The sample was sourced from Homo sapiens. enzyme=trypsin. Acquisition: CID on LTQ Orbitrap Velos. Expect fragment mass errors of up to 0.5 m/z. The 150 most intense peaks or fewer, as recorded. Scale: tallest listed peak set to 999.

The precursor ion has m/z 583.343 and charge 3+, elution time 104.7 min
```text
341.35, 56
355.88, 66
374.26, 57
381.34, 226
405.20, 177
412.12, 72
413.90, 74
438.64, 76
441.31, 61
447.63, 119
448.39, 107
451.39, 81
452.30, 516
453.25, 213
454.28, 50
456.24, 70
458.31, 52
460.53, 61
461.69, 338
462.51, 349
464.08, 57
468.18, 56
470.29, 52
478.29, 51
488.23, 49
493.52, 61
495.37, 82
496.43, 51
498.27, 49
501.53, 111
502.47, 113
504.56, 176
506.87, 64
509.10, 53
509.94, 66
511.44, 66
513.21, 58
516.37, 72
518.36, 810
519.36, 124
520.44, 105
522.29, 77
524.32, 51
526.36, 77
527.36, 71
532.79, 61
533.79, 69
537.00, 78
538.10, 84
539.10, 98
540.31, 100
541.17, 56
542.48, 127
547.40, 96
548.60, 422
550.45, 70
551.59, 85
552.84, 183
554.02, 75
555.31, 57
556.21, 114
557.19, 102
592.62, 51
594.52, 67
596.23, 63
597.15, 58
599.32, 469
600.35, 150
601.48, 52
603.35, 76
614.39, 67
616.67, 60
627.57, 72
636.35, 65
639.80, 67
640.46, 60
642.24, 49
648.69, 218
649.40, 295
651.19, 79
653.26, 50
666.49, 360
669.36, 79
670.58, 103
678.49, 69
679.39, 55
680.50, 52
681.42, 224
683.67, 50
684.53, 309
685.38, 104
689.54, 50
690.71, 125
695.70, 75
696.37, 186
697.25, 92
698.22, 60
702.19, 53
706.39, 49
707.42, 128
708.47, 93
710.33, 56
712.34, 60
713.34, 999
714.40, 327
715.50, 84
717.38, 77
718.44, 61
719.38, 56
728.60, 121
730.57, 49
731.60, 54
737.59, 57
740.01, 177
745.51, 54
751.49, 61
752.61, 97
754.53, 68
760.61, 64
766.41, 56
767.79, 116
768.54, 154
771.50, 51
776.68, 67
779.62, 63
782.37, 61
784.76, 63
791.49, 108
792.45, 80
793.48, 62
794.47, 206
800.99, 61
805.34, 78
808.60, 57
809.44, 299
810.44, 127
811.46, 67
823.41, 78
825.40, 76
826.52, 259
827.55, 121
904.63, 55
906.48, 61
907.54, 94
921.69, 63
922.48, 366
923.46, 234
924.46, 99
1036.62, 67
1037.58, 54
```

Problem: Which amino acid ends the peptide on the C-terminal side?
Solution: R = arginine.

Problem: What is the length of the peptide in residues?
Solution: 15 amino acid residues.

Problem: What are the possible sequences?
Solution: K[+4.0251]HPEVDVLINFASLR[+6.0201]
Chance of being right: 99%

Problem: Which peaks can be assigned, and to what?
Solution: 713.34: y6 | 518.36: b9^2 | 452.30: y4 | 599.32: y5 | 922.48: b8 | 461.69: b8^2 | 714.40: y6 iso1 | 684.53: b12^2 | 809.44: b7 | 826.52: y7 | 923.46: b8 iso1 | 381.34: y3 | 453.25: y4 iso1 | 696.37: y6-NH3 | 740.01: y13^2 | 600.35: y5 iso1 | 810.44: b7 iso1 | 827.55: y7 iso1 | 697.25: y6-NH3 iso1 | 710.33: b6

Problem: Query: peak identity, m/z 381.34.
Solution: The peak at m/z 381.34 is y3: the last 3 residues (SLR), charge 1+.

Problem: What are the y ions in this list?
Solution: y3, y4, y5, y6, y7 and y13.